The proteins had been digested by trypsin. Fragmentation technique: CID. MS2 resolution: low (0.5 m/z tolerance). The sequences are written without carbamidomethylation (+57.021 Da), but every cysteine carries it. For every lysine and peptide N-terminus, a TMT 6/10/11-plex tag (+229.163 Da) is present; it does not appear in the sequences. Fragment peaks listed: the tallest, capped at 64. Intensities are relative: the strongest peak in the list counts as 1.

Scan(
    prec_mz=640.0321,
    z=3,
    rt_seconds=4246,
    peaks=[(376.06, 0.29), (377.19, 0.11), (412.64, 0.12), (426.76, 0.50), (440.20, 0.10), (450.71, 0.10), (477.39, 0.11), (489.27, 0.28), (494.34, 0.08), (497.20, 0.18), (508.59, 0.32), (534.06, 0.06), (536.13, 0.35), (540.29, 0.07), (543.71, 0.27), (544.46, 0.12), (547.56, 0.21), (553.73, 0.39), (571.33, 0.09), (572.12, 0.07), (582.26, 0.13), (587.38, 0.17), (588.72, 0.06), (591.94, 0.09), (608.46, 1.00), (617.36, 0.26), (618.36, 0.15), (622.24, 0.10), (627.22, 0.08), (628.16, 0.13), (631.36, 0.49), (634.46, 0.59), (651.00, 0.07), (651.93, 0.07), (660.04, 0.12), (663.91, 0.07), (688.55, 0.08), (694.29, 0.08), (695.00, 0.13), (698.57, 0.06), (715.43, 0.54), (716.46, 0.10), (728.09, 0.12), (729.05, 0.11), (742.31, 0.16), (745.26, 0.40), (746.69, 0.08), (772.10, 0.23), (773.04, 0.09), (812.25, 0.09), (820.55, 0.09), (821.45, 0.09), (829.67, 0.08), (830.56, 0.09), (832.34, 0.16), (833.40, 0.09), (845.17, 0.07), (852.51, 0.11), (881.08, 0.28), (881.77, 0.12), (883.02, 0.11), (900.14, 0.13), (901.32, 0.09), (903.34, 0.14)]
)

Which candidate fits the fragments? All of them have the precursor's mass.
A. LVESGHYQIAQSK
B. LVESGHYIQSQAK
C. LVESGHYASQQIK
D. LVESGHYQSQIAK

Option C. Per candidate, the matched b and y ions number 12 for A, 9 for B, 16 for C and 11 for D.

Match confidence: 99%
Assignments: 376.06 -> y1, 489.27 -> y2, 617.36 -> y3, 745.26 -> y4, 832.34 -> y5, 903.34 -> y6, 571.33 -> b3, 426.76 -> b6^2+, 508.59 -> b7^2+, 543.71 -> b8^2+, 587.38 -> b9^2+, 772.10 -> b12^2+, 715.43 -> b11^2+ or b5, 833.40 -> y5 isotope